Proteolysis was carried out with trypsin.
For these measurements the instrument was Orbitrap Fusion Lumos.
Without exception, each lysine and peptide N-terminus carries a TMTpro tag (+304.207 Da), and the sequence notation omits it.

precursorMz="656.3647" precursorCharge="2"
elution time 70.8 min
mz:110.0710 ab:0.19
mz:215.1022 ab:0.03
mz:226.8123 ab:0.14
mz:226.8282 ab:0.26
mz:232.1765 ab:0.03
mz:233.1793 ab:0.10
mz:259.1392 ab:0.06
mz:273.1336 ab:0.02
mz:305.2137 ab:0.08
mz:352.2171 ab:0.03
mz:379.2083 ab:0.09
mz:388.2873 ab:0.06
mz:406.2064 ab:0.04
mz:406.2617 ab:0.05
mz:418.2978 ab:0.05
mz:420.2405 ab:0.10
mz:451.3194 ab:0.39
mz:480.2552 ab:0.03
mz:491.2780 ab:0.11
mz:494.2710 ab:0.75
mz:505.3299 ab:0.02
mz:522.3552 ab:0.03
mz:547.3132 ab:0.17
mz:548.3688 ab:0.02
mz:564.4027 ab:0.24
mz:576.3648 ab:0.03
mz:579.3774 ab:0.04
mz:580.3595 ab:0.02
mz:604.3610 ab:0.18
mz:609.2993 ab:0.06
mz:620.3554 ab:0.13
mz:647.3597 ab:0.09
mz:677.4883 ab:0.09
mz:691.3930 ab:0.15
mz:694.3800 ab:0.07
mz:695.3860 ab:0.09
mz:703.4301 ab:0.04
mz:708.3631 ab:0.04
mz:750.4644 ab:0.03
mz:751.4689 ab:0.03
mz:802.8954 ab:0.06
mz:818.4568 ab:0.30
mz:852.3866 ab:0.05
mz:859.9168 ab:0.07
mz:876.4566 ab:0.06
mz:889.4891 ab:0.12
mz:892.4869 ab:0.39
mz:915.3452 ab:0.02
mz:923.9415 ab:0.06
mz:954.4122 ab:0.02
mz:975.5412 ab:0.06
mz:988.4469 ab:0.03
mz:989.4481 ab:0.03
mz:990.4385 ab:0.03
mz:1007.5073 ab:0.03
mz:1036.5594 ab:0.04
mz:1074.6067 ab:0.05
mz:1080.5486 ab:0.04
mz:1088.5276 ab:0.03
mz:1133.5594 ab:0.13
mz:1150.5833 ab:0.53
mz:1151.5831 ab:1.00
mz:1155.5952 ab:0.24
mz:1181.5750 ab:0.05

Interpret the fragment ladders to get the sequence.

The uncharged mass of the precursor at m/z 656.3647 (2+) is 1310.715 Da.

Take water plus a proton (19.018) as the start and read the y series from the C-terminus:
y 494.2710: +475.2532 = a gap (residues unknown)
y 609.2993: +115.0283 = D
y 708.3631: +99.0638 = V
y 892.4869: +184.1238 = a gap that may be A + L/I (this step gives no order)
Last y -> MH+ (whole peptide): 419.24 = D with the terminal +304.21

The b series goes from the N-terminus, and its starting value is a proton (1.007):
b1 420.2405: +419.2332 = D with the terminal +304.21
b2 491.2780: +71.0375 = A
b3 604.3610: +113.0830 = L/I
b4 703.4301: +99.0691 = V
b5 818.4568: +115.0267 = D
b6 889.4891: +71.0323 = A
b7 1036.5594: +147.0703 = F
Mass difference, last b ion to MH+ minus H2O: 257.15 = a gap that may be R + T (this step gives no order)

So far the sequence reads DALVDAF(257.15 Da), with masses in place of the unread parts. L stands for leucine or isoleucine, which have the same mass.

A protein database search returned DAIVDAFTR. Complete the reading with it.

257.15: TR, 257.149 by calculation
The peptide's calculated mass is 1310.716 Da.

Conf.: 99%
Fragment assignments:
494.27	y4
609.30	y5
708.36	y6
892.49	y8
420.24	b1
491.28	b2
604.36	b3
703.43	b4
818.46	b5
889.49	b6
1036.56	b7
259.14	y2-17
406.21	y3-17
576.36	a3
647.36	prec-18^2
305.21	whole tag